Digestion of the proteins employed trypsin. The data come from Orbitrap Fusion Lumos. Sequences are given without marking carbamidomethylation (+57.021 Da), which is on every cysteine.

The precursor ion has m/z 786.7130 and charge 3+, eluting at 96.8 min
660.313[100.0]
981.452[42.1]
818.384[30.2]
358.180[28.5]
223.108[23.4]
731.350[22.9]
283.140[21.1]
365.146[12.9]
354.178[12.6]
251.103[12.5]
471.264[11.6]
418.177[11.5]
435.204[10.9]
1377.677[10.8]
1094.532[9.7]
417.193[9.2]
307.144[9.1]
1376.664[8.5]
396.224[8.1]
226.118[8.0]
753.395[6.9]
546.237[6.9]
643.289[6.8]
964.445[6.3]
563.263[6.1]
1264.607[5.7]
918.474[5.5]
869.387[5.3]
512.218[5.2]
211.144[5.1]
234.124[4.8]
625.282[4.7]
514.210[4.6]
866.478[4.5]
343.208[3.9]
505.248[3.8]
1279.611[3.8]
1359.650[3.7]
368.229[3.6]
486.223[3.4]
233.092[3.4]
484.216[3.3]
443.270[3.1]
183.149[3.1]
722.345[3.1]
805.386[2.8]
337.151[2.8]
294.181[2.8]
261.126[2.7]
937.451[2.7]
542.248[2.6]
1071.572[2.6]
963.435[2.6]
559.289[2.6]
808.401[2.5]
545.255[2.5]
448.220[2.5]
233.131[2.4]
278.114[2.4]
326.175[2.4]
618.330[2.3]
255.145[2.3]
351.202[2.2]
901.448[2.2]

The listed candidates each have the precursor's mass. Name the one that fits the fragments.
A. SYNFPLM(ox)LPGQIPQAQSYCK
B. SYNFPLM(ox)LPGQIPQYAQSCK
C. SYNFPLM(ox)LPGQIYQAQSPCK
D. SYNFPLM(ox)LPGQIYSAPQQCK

D fits best. Number of matched b and y ions: 12 for A, 12 for B, 13 for C and 17 for D.

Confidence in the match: high
Annotation:
660.313: y5+
981.452: y8+
818.384: y7+
358.180: int PLM(ox)
223.108: a2+
731.350: y6+
283.140: int PGQ
365.146: b3+
354.178: int PQQ
251.103: b2+
471.264: int PLM(ox)L
418.177: y3-NH3+
435.204: y3+
1377.677: b12+
1094.532: y9+
417.193: y3-H2O+
307.144: y2+
1376.664: y12+
396.224: int LPGQ
226.118: int PQ
546.237: y4-NH3+
643.289: y5-NH3+
563.263: y4+
1264.607: b11+
918.474: b8-CH4SO+
869.387: b7+
512.218: b4+
211.144: int PL
514.210: int PQQC
505.248: int FPLM(ox)
1279.611: y11+
233.092: b2-H2O+
484.216: a4+
183.149: int PL-CO
722.345: b6+
805.386: b7-CH4SO+
337.151: a3+
261.126: int LM(ox)
963.435: y8-H2O+
559.289: int PGQIY
545.255: y4-H2O+
233.131: int LM(ox)-CO
278.114: int YN